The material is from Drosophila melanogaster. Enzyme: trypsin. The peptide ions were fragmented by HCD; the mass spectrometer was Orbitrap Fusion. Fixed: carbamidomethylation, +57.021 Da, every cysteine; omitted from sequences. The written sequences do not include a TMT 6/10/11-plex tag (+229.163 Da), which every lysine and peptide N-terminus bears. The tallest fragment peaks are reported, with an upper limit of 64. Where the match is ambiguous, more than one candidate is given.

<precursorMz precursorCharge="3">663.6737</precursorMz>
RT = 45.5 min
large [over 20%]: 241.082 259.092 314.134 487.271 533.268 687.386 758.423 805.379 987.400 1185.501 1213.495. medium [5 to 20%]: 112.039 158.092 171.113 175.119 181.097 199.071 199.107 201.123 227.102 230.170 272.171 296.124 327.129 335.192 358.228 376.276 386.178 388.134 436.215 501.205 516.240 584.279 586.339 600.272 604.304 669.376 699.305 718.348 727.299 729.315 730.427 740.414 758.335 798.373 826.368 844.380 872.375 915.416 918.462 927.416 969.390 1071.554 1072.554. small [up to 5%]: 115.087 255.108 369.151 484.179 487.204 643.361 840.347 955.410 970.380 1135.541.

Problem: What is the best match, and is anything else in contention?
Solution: QEVTAPTDLSNAPSSSR
Reliability: near certain, 99%

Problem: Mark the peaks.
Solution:
ion	m/z
y(1)-NH3	158.092
y(1)	175.119
intact tag	230.170
int PTD-H2O	296.124
int PTD	314.134
b(1)	358.228
y(4)	436.215
b(2)	487.271
y(5)-NH3	516.240
y(5)	533.268
b(3)	586.339
y(6)	604.304
b(4)-H2O	669.376
b(4)	687.386
y(7)	718.348
a(5)	730.427
b(5)-H2O	740.414
b(5)	758.423
y(8)	805.379
y(9)	918.462
b(8)	1071.554
b(8)+i	1072.554

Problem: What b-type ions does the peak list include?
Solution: b1, b2, b3, b4, b5 and b8.

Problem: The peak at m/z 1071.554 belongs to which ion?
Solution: m/z 1071.554, ion b(8), the first 8 residues (QEVTAPTD), charge 1+.